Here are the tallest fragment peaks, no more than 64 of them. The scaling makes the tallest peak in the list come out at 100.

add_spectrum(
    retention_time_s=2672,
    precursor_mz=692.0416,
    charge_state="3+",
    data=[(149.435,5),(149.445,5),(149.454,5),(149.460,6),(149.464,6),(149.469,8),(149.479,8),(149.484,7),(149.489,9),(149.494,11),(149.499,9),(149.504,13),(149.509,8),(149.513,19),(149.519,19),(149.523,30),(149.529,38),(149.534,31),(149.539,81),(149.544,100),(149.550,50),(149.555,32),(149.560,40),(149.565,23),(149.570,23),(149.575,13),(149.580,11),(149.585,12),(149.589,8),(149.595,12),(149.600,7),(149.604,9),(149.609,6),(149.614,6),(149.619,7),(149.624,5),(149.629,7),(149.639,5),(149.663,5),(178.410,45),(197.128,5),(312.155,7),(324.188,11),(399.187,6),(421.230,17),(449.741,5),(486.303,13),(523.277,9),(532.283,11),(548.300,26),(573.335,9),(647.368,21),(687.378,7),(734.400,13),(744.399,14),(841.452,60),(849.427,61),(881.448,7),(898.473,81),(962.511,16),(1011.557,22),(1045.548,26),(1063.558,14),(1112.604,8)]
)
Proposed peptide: [TMTpro]-ENVSDLTLGPGNSPITR (confidence 99%)
Modifications: a TMTpro tag on the N-terminus
Formula: C82[13C]7H149N23[15N]2O31
Theoretical neutral mass: 2073.1027 Da
Share of listed intensity explained: 35%
Bonds covered: 12 of 16
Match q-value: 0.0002
Taxon: Homo sapiens
Observed mass: 2073.103 Da
Residues the ladder does not order: E1-N2, P14-R17
Annotated peaks:
y9	898.473
b5	849.427
y8	841.452
b2	548.300
b7-H2O	1045.548
y10	1011.557
b3	647.368
y8 2+	421.230
b6	962.511
y7	744.399
b7	1063.558
b4	734.400
y4	486.303
y5	573.335
y11	1112.604
y6	687.378
y9-NH3	881.448
y9 2+	449.741

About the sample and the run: Sample source (organism): Homo sapiens. Conditions of this sample: strain: HCT116; material: cell lysate; extract: soluble fraction after 48-58 °C heat gradient; multiplexed treatments: water control, O-acetyl-ADP-ribose, ADP-ribose, nicotinamide, NAD, AMP (1 mM each). Proteins were subjected to digestion with trypsin. MS instrument: Orbitrap Fusion Lumos | fragmentation: HCD.